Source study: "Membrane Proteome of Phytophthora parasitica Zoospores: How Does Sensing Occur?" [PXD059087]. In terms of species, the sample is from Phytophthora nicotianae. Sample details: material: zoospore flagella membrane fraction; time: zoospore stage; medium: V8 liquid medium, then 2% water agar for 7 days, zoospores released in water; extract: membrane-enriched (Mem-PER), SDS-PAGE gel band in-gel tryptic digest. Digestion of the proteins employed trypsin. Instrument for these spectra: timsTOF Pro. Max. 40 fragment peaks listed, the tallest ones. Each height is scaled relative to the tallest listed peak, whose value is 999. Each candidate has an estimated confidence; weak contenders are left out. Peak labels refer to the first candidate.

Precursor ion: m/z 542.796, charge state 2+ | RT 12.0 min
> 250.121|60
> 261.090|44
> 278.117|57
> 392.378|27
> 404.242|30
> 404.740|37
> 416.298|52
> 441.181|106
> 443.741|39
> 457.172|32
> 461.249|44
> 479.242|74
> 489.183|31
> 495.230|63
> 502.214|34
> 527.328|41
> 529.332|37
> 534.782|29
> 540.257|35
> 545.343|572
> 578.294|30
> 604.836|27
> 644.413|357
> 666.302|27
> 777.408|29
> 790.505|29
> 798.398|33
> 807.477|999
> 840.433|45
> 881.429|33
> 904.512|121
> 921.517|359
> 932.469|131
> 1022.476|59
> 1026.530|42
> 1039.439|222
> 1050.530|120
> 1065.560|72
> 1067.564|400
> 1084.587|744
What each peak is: a2 = 250.121; b2-NH3 = 261.090; b2 = 278.117; y6^2 = 404.242; y3 = 416.298; b3 = 441.181; y4-H2O = 527.328; b4 = 540.257; y4 = 545.343; y5 = 644.413; y6 = 807.477; y7 = 921.517; parent = 1084.587
Peptide call: YNYVELKR - near certain, 99%
Chemical formula: C50H77N13O14
Theoretical neutral mass: 1083.5713 Da
Share of listed intensity explained: 65%
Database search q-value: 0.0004
Observed mass: 1083.577 Da